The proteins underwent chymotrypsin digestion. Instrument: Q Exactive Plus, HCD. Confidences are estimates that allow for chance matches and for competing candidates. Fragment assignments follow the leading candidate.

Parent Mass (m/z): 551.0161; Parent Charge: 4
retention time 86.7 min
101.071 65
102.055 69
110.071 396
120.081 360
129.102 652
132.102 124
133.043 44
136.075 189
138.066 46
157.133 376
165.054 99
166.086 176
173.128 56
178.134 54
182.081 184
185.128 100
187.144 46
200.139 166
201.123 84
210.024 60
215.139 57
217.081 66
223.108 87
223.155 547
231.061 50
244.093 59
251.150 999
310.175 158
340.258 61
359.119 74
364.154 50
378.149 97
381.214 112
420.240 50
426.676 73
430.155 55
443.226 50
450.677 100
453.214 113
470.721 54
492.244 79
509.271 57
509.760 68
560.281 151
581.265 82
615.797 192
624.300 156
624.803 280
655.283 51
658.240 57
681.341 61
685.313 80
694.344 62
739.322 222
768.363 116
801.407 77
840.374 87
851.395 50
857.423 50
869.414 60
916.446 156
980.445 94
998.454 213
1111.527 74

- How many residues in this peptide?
  Length: 19 residues.

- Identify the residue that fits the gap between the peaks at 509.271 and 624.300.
  The spacing comes out at 115.029. That corresponds to aspartate (D), residue mass 115.027.

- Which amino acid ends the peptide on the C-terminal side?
  Tyrosine, symbol Y.

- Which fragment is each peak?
  182.081 y1 +Y; 310.175 y2 +K; 381.214 y3 +A; 509.271 y4 +Q; 624.300 y5 +D; 739.322 y6 +D; 840.374 y7 +T; 251.150 b2 +HL; 768.363 b7; 453.214 b8^2 +H; 509.760 b9^2 +L; 560.281 b10^2 +T; 624.803 b11^2 +E; 681.341 b12^2 +L; 492.244 y4-17; 615.797 b11-18^2; 223.155 a2; 187.144 internal LT-28; 200.139 internal AK; 215.139 internal LT; 217.081 internal TD; 231.061 internal DD; 244.093 internal DQ; 359.119 internal DDQ; 430.155 internal DDQA; 443.226 internal DQAK; 655.283 internal PSFDAH; 101.071 immonium Q; 102.055 immonium E; 110.071 immonium H; 120.081 immonium F; 136.075 immonium Y

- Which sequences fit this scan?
  HLPSFDAHLTELTDDQAKY
Conf.: 99%

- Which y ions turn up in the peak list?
  y1, y2, y3, y4, y5, y6 and y7.

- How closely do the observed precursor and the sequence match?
  Calculated m/z 551.0182 implies an error of -3.8 ppm.